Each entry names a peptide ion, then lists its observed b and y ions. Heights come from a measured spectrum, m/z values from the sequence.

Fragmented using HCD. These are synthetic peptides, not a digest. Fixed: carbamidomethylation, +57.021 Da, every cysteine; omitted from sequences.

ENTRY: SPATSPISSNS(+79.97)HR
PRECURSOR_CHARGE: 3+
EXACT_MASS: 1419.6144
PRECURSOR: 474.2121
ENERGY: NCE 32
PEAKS
175.12; 61 = y1 | 185.09; 85 = b2 | 256.13; 29 = b3 | 312.18; 36 = y2 | 357.18; 48 = b4 |
384.15; 13 = y6^2 | 444.21; 51 = b5 | 489.21; 68 = y8^2 | 532.73; 18 = y9^2 | 541.26; 20 = b6 |
654.35; 11 = b7 | 680.25; 32 = y5 | 767.28; 100 = y6 | 977.42; 17 = y8
END

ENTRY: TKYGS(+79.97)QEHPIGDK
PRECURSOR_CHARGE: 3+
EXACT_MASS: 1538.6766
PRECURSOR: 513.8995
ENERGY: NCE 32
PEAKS
147.11; 35 = y1 | 230.15; 46 = b2 | 262.14; 11 = y2 | 265.15; 19 = y5^2 | 319.16; 37 = y3 |
333.68; 8 = y6^2 | 432.25; 14 = y4 | 529.30; 100 = y5 | 655.77; 22 = y11^2 | 666.36; 21 = y6 |
697.29; 5 = b12^2 | 795.40; 11 = y7 | 923.46; 9 = y8
END

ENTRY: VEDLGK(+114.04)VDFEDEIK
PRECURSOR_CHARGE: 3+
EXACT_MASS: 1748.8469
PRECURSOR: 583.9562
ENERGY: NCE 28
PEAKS
147.11; 12 = y1 | 229.12; 71 = b2 | 260.20; 15 = y2 | 344.15; 38 = b3 | 378.70; 4 = b6^2 |
389.24; 7 = y3 | 390.69; 3 = y6^2 | 448.21; 2 = y7^2 | 457.23; 9 = b4 | 485.75; 4 = b8^2 |
497.74; 2 = y8^2 | 504.27; 17 = y4 | 514.25; 8 = b5 | 618.81; 20 = y9^2 | 633.31; 25 = y5 |
647.32; 50 = y10^2 | 703.86; 24 = y11^2 | 756.39; 20 = b6 | 761.38; 66 = y12^2 | 780.38; 47 = y6 |
825.90; 43 = y13^2 | 855.46; 3 = b7 | 895.40; 100 = y7 | 970.48; 4 = b8 | 994.47; 72 = y8 |
1236.61; 3 = y9 | 1293.63; 9 = y10
END

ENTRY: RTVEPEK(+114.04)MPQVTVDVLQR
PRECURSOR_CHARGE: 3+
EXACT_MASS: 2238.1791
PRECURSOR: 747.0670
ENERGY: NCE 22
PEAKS
175.12; 3 = y1 | 303.18; 2 = y2 | 357.22; 4 = b3 | 416.26; 3 = y3 | 477.75; 9 = b7^2 |
486.27; 37 = b4 | 515.33; 6 = y4 | 543.27; 24 = b8^2 | 577.83; 100 = y10^2 | 583.32; 2 = b5 |
591.80; 5 = b9^2 | 630.36; 14 = y5 | 643.35; 12 = y11^2 | 655.83; 22 = b10^2 | 705.36; 37 = b11^2 |
712.36; 13 = b6 | 729.43; 15 = y6 | 755.89; 10 = b12^2 | 764.42; 4 = y12^2 | 805.42; 7 = b13^2 |
830.47; 39 = y7 | 862.94; 4 = b14^2 | 877.47; 10 = y14^2 | 912.47; 4 = b15^2 | 929.54; 24 = y8 |
954.50; 11 = b7 | 969.01; 3 = b16^2 | 1085.54; 53 = b8 | 1154.65; 54 = y10 | 1285.69; 4 = y11
END

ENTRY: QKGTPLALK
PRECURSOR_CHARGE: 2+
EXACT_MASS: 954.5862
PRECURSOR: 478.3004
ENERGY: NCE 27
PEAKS
147.11; 33 = y1 | 260.20; 16 = y2 | 331.23; 16 = y3 | 414.27; 16 = y8^2 | 444.32; 2 = y4 |
541.37; 72 = y5 | 642.42; 7 = y6 | 696.40; 4 = b7 | 699.44; 100 = y7 | 809.49; 4 = b8 |
827.53; 2 = y8
END

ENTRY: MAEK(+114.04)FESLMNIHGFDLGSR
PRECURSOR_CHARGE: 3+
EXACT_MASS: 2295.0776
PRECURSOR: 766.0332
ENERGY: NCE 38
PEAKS
175.12; 25 = y1 | 203.08; 22 = b2 | 262.15; 3 = y2 | 319.17; 9 = y3 | 332.13; 9 = b3 |
432.26; 70 = y4 | 444.72; 31 = y8^2 | 501.26; 5 = y9^2 | 547.28; 13 = y5 | 558.28; 5 = y10^2 |
623.80; 12 = y11^2 | 680.35; 5 = y12^2 | 694.35; 13 = y6 | 723.86; 9 = y13^2 | 751.37; 100 = y7 |
788.38; 8 = y14^2 | 861.92; 8 = y15^2 | 888.43; 91 = y8 | 1001.52; 20 = y9 | 1115.56; 24 = y10 |
1246.60; 19 = y11 | 1359.68; 4 = y12 | 1446.72; 6 = y13
END

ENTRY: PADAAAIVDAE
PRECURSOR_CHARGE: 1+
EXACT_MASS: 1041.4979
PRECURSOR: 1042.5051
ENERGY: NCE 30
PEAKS
169.10; 6 = b2 | 219.10; 3 = y2 | 284.12; 38 = b3 | 355.16; 36 = b4 | 426.20; 37 = b5 |
497.24; 100 = b6 | 610.32; 35 = b7 | 709.39; 10 = b8 | 824.41; 5 = b9
END

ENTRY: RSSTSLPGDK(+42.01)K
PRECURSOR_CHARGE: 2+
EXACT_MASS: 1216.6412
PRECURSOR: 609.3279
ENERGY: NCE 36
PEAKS
147.11; 19 = y1 | 317.22; 66 = y2 | 432.25; 6 = y3 | 489.27; 6 = y4 | 519.25; 14 = b5 |
586.32; 50 = y5 | 632.34; 49 = b6 | 699.40; 3 = y6 | 729.39; 3 = b7 | 786.41; 9 = b8 |
901.44; 100 = b9 | 1071.54; 11 = b10
END

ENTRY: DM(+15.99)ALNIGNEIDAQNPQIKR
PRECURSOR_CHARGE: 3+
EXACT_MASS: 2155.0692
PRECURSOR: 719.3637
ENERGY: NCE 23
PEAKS
175.12; 11 = y1 | 263.07; 28 = b2 | 334.11; 34 = b3 | 378.23; 33 = y6^2 | 447.19; 17 = b4 |
477.78; 3 = y8^2 | 535.29; 4 = y9^2 | 561.23; 13 = b5 | 591.83; 3 = y10^2 | 674.32; 24 = b6 |
741.89; 50 = y13^2 | 755.45; 100 = y6 | 798.43; 22 = y14^2 | 855.45; 53 = y15^2 | 883.51; 11 = y7 |
911.99; 30 = y16^2 | 947.51; 47 = y17^2 | 954.55; 8 = y8 | 974.42; 9 = b9 | 1069.57; 18 = y9 |
1087.51; 4 = b10 | 1182.66; 4 = y10 | 1202.54; 3 = b11 | 1401.63; 4 = b13
END

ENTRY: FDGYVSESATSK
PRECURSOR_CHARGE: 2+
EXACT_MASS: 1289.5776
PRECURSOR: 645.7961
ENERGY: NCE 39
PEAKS
147.11; 33 = y1 | 234.14; 33 = y2 | 263.10; 100 = b2 | 320.12; 76 = b3 | 335.19; 47 = y3 |
406.23; 21 = y4 | 493.26; 38 = y5 | 622.30; 16 = y6 | 709.34; 66 = y7 | 808.40; 40 = y8 |
1028.49; 16 = y10 | 1143.52; 6 = y11
END

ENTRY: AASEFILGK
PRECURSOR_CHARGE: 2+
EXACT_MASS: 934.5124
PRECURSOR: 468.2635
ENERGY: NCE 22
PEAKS
143.08; 66 = b2 | 147.11; 2 = y1 | 204.13; 20 = y2 | 230.11; 9 = b3 | 317.22; 13 = y3 |
359.16; 3 = b4 | 397.23; 26 = y7^2 | 430.30; 8 = y4 | 432.74; 9 = y8^2 | 506.22; 2 = b5 |
577.37; 27 = y5 | 619.31; 3 = b6 | 706.41; 13 = y6 | 732.39; 2 = b7 | 793.45; 100 = y7 |
864.48; 9 = y8
END